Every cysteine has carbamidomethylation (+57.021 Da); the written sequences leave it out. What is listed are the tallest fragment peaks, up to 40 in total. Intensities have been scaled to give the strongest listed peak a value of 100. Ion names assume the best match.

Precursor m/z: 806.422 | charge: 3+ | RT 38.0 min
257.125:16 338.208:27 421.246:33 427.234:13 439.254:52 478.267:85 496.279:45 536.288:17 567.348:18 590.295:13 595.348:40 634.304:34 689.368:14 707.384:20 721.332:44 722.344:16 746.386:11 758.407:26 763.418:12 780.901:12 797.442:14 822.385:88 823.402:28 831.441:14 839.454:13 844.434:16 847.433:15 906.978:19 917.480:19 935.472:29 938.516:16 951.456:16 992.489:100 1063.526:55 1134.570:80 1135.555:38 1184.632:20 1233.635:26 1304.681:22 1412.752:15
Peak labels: y6+ 634.304; y7+ 721.332; y8+ 822.385; y9+ 935.472; y10+ 992.489; y11+ 1063.526; y12+ 1134.570; y13+ 1233.635; y14+ 1304.681; y16++ 780.901; b3+ 338.208; b4+ 439.254; b5+ 496.279; b6+ 595.348; b7+ 758.407; b11+ 1184.632; b4-H2O+ 421.246; b5-H2O+ 478.267; b8-H2O+ 839.454; a6+ 567.348; int QQ 257.125
Peptide matches:
1) [Gln->pyro-Glu]-QILTGVYVQQAVAAGLTSGEATEK (prob. 99%)
Modifications: cyclisation to pyroglutamate on the N-terminus
Chemical formula: C106H173N27O37
Explained intensity: 73%
Cleavages seen: 15 of 23
Protein match: Alkaline phosphatase (MXAN_1389, Q1DCH7)
Measured neutral mass: 2416.244 Da
Order not shown by the fragments: Q1-L3, G19-K24

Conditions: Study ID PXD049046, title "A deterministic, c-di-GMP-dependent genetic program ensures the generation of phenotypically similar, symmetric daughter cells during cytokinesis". Material from Myxococcus xanthus was analysed. Enzymatic digestion was performed using trypsin. These are HCD spectra acquired on Orbitrap Exploris 480.